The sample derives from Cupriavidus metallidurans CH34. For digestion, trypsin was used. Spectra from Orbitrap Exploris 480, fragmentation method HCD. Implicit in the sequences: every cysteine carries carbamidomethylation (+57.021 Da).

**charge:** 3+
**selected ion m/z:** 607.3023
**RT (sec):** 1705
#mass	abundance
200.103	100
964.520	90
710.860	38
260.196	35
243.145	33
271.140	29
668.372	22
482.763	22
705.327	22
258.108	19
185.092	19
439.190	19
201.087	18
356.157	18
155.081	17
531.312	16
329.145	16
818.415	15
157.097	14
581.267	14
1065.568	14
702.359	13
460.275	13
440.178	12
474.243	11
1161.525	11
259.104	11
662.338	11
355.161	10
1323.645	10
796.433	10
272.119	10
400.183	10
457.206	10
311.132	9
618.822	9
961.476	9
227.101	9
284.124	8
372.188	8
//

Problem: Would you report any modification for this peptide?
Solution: No, none to report.

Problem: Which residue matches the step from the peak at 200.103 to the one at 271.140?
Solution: Gap 71.037: alanine (A), residue mass 71.037.

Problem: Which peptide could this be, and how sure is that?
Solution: AAGAEPSGNTPAQHAAEIK (firm)

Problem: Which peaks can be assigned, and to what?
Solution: y2 260.20, y4 460.28, y5 531.31, y6 668.37, y7 796.43, y9 964.52, y9(2+) 482.76, y10 1065.57, y12(2+) 618.82, y13(2+) 662.34, y14(2+) 710.86, b3 200.10, b4 271.14, b5 400.18, a4 243.15, a5 372.19, int. PS-CO 157.10, int. PS 185.09, int. AE 201.09, int. EP 227.10, int. GAE 258.11, int. SGN 259.10, int. AGAE 329.15, int. GAEP 355.16, int. PSGN 356.16, int. PSGNT 457.21